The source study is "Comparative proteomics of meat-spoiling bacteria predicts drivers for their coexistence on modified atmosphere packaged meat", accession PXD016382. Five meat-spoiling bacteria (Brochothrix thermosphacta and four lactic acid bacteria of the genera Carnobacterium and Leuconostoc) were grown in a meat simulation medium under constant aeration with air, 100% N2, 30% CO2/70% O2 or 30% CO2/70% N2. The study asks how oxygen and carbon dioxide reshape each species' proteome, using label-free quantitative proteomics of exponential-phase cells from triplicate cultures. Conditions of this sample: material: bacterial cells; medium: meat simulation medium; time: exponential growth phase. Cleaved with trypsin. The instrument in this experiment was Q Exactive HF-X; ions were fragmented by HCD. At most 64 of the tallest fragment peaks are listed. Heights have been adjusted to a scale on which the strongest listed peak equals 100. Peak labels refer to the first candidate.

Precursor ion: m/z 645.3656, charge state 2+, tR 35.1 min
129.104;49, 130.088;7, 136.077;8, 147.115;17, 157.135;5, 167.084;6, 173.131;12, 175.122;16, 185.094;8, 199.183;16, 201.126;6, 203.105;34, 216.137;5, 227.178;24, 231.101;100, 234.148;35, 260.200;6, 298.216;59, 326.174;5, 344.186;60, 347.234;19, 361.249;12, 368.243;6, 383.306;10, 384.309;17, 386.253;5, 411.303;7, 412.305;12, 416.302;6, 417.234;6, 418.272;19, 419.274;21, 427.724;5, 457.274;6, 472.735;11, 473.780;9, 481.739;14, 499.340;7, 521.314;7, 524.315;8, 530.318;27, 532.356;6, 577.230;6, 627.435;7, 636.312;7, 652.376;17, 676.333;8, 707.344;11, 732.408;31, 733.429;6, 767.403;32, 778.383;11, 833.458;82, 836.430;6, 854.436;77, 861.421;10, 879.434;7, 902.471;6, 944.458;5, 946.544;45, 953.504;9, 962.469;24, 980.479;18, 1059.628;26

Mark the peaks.
y1 +R (175.122), y3 +IK (416.302), y6 +SND (732.408), y7 +T (833.458), y7 2+ (417.234), y8 +L (946.544), y8 2+ (473.780), y9 +L (1059.628), y9 2+ (530.318), b2 +TE (231.101), b3 +L (344.186), b4 +L (457.274), y9-H2O 2+ (521.314), b3-H2O (326.174), a2 (203.105)

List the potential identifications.
#1 TELLTSNDIKR | confident

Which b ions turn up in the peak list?
b2, b3 and b4.

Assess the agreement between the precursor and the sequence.
With a calculated m/z of 645.3566, the error comes to +13.9 ppm.